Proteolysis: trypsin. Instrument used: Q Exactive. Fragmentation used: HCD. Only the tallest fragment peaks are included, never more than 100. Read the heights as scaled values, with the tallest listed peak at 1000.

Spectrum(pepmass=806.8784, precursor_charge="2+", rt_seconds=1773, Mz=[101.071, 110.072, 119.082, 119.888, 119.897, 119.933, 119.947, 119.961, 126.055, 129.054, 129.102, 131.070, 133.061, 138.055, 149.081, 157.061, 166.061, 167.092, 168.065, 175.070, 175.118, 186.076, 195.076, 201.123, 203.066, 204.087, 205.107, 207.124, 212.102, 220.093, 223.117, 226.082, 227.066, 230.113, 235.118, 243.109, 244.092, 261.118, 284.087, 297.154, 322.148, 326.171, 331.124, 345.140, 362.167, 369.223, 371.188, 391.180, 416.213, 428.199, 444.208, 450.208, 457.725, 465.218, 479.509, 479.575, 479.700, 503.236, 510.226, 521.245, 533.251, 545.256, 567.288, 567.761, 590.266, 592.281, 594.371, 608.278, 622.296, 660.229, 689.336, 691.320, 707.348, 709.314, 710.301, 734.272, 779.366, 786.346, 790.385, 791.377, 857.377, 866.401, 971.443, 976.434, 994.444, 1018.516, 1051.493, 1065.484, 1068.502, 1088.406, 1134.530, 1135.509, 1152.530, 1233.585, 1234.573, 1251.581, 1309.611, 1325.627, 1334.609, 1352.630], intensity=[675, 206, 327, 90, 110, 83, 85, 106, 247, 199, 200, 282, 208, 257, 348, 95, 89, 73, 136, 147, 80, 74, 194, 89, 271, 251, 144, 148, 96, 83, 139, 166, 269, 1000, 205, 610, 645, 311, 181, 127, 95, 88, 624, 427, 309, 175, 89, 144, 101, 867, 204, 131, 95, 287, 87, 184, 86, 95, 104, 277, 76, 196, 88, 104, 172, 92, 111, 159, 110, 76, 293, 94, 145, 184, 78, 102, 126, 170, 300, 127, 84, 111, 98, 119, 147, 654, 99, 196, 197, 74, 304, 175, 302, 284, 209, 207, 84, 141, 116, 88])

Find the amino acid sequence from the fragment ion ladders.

The precursor appears at m/z 806.8784 with charge 2+; its neutral mass is 1611.742 Da.

The y series is read from the C-terminus and starts from water plus a proton (19.018):
y1 133.061: +114.043 = N
y2 261.118: +128.057 = Q
y3 362.167: +101.049 = T
y? 971.443: +609.276 = residues not identified by this step
y? 1068.502: +97.059 = P
MH+ - last y ion: 544.25 = residues not identified by this step

b series read N-terminus first; origin at a proton (1.007):
b2 203.066: +202.059 = perhaps A + M, or C + V, or D + S (order unknown)
b3 331.124: +128.058 = Q
b4 444.208: +113.084 = L/I
b5 545.256: +101.048 = T
b7 779.366: +234.110 = perhaps A + Y, or F + S, or H + P (order unknown)
b8 866.401: +87.035 = S
b9 994.444: +128.043 = Q
b10 1065.484: +71.040 = A
b11 1152.530: +87.046 = S
b12 1251.581: +99.051 = V
b13 1352.630: +101.049 = T
Difference between MH+ less water and the last b ion: 242.11 = perhaps E + L/I, or N + Q (order unknown)

Joining the ladders at b 779.366 and y 971.443: 137.05 = H

The steps fix [202.059 Da]QLTPHSQASVTQN, where a mass stands for residues that they leave open. Each L may be isoleucine.

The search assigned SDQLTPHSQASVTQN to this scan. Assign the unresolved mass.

202.059 = SD (calculated 202.059)
The peptide's calculated mass is 1611.749 Da.

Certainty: almost certain, 99%
Fragment annotation: 133.061 (y1), 261.118 (y2), 362.167 (y3), 971.443 (y9), 1068.502 (y10), 203.066 (b2), 331.124 (b3), 444.208 (b4), 545.256 (b5), 779.366 (b7), 866.401 (b8), 994.444 (b9), 1065.484 (b10), 533.251 (b10^2), 1152.530 (b11), 1251.581 (b12), 1352.630 (b13), 243.109 (y2-18), 244.092 (y2-17), 345.140 (y3-17), 1051.493 (y10-17), 976.434 (b9-18), 1134.530 (b11-18), 1135.509 (b11-17), 567.761 (b11-18^2), 1233.585 (b12-18), 1234.573 (b12-17), 1334.609 (b13-18), 175.070 (a2), 416.213 (a4), 322.148 (internal PHS), 450.208 (internal PHSQ), 521.245 (internal PHSQA), 608.278 (internal PHSQAS), 101.071 (imm(Q)), 110.072 (imm(H))